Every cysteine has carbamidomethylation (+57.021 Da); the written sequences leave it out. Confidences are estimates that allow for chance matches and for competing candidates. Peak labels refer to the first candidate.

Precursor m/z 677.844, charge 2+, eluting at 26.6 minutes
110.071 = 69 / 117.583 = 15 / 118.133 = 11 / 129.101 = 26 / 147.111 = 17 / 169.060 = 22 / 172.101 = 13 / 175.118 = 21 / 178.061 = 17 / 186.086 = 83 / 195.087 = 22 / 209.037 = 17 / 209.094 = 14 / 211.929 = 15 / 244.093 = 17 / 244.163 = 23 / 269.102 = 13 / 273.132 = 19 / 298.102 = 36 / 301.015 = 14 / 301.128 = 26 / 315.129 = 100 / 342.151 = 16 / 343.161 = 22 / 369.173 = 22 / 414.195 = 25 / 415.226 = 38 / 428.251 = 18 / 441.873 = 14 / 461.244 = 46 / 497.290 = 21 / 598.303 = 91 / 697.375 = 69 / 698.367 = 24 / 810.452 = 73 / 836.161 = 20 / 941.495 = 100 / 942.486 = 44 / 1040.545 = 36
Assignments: 175.118: y1 +R, 461.244: y4 +TQG, 598.303: y5 +H, 697.375: y6 +V, 810.452: y7 +L, 941.495: y8 +M, 186.086: b2 +AN, 315.129: b3 +E, 414.195: b4 +V, 169.060: b2-NH3, 298.102: b3-NH3, 244.093: internal-NE, 343.161: internal-NEV, 110.071: Imm-H
Sequence: ANEVMLVHTQGR
Confidence: secure
Modified residues: none; Elemental formula: C56H95N19O18S; Calculated monoisotopic mass: 1353.6823 Da; Intensity explained: 60%; Bond coverage: 8 of 11; Taxon: Nitrospira moscoviensis; Neutral mass: 1353.673 Da

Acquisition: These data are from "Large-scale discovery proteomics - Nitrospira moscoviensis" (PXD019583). Organism of origin: Nitrospira moscoviensis. Conditions of this sample: run type: fraction series; strain: M-1; genome: NZ_CP011801.1; material: cells; medium: NOB mineral salts medium with nitrite; setting: membrane bioreactor, steady state; extract: soluble protein fraction, high pH reversed-phase fractionated; fraction: high pH fraction 4. Proteins were proteolysed with trypsin. Instrument: Q Exactive.